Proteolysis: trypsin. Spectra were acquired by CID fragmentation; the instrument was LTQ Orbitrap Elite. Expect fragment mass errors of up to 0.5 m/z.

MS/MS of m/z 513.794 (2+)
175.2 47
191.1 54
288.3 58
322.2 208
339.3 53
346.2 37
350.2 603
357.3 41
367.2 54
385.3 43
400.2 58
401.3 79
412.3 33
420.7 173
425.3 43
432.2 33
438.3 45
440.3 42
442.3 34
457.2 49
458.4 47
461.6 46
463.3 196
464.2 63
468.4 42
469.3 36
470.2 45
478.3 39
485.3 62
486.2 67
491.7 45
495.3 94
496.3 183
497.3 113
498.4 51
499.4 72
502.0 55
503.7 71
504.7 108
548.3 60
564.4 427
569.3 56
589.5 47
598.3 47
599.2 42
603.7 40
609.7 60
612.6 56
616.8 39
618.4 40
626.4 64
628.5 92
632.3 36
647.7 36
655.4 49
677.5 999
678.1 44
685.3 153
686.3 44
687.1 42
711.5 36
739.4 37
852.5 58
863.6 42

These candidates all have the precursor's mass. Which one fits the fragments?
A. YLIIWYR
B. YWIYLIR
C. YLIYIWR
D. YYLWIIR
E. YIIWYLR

YWIYLIR (B).

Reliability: almost certain
Fragment matches: {"y1": 175.2, "y2": 288.3, "a2": 322.2, "b2": 350.2, "y3": 401.3, "b3": 463.3, "b3 isotope": 464.2, "precursor-H2O++": 504.7, "y4": 564.4, "b4": 626.4, "y5": 677.5, "b5": 739.4, "b6": 852.5, "y6": 863.6}